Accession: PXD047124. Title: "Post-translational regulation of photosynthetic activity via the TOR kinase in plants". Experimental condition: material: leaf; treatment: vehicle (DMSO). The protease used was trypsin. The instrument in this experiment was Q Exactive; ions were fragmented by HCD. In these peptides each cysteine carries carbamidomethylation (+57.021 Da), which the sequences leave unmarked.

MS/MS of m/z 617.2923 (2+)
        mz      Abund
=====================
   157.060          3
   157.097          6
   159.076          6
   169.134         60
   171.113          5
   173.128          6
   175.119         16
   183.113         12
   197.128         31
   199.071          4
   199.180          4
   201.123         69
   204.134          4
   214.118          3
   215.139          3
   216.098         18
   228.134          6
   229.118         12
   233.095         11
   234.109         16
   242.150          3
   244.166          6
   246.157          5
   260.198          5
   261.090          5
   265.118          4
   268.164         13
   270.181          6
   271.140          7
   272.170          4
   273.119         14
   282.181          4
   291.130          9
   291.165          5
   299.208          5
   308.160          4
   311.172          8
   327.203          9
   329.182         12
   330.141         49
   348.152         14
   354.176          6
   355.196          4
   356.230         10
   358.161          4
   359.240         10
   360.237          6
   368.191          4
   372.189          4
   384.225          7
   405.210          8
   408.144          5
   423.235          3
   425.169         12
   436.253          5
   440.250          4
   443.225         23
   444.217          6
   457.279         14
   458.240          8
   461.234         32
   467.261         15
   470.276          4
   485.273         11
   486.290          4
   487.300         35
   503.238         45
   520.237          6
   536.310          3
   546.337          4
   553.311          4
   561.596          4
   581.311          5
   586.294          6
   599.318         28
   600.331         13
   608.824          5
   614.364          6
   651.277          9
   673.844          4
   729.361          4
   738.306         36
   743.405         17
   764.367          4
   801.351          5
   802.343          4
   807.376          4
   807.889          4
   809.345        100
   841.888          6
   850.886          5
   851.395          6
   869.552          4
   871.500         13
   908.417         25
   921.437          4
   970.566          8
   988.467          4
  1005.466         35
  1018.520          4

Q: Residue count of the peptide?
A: Residues: 12.

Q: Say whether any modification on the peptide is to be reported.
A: No, none to report.

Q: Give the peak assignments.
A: 204.134 y2 | 291.165 y3 | 405.210 y4 | 520.237 y5 | 651.277 y6 | 738.306 y7 | 809.345 y8 | 908.417 y9 | 1005.466 y10 | 503.238 y10++ | 229.118 b2 | 308.160 b3-H2O | 201.123 a2 | 268.164 internal-PVA | 355.196 internal-PVAS

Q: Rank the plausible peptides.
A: EVPVASMDNSGK - near certain